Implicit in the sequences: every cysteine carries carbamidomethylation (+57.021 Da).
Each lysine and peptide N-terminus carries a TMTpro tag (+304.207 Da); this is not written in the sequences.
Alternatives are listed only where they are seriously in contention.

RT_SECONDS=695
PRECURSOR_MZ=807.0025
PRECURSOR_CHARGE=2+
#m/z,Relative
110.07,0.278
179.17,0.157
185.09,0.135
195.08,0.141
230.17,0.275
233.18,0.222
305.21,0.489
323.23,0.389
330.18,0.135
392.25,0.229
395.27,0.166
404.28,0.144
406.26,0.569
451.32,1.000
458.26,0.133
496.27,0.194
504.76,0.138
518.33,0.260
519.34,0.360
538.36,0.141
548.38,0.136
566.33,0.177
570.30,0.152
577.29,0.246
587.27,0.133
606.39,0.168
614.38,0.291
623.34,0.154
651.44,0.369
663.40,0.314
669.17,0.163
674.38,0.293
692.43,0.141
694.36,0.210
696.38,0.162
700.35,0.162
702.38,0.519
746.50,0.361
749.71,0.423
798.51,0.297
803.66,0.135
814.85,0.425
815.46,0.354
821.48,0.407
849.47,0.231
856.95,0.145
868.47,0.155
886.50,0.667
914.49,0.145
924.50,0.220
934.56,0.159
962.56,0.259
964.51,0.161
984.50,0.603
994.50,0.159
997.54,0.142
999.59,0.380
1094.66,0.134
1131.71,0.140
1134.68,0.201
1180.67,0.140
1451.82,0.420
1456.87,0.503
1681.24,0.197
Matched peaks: 451.32: y(1), 538.36: y(2), 651.44: y(3), 1094.66: y(7), 406.26: b(1), 519.34: b(2), 606.39: b(3), 663.40: b(4), 849.47: b(5), 962.56: b(6), 746.50: y(4)-H2O, 305.21: cleaved tag
Possible identities:
1) TLSGWILSK | 99%
Backbone bonds with an ion: 8 of 8; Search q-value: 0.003; Species: Homo sapiens; Precursor neutral mass: 1611.990 Da; Order not fixed by the main ion series: none

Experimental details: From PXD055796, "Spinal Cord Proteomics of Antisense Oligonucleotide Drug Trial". The analysed material came from Homo sapiens. Experimental condition: run type: fraction series; material: spinal cord tissue; extract: high-pH reversed-phase peptide fraction; fraction: 43. The sample was digested using trypsin. The instrument in this experiment was Orbitrap Astral; ions were fragmented by HCD.